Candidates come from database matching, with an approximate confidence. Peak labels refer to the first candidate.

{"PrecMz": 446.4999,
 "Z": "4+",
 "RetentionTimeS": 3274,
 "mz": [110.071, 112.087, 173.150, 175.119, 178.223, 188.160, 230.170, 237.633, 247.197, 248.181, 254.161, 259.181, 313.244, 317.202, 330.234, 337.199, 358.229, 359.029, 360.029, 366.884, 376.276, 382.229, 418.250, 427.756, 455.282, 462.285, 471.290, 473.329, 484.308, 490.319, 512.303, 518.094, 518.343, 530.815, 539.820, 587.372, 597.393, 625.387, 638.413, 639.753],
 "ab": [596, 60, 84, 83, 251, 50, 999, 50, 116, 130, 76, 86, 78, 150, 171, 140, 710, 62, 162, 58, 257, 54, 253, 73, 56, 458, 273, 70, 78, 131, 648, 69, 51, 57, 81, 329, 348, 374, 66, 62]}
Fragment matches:
376.276: y1+ +K[TMT6plex]
490.319: y2+ +N
587.372: y3+ +P
358.229: b1+ +[TMT6plex]-Q
455.282: b2+ +P
512.303: b3+ +G
625.387: b4+ +I
462.285: y6-H3PO4++
530.815: y7-H3PO4++
330.234: a1+
484.308: a3+
597.393: a4+
254.161: internal-PR
110.071: imm H
112.087: imm R-NH3
230.170: intact tag
First choice: [TMT6plex]-QPGIHPRT[Phospho]PNK[TMT6plex]
Probability: 99%
Elemental formula: C70[13C]8H130N21[15N]2O22P
Precursor error: -0.1 ppm
Explained intensity: 68%
Backbone bonds with an ion: 7 of 10
Species: Mus musculus
Neutral mass: 1781.970 Da

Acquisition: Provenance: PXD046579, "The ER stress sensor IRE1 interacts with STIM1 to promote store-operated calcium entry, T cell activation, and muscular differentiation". Sample organism: Mus musculus. The sample: strain: mouse embryonic fibroblasts; material: cells; medium: 25 mM glucose medium; extract: Fe-NTA phosphopeptide enrichment; mixed genotypes: IRE1 knockout and IRE1 knockout with IRE1-HA re-expression. The sample was digested using trypsin. Acquisition: HCD on Orbitrap Fusion Lumos.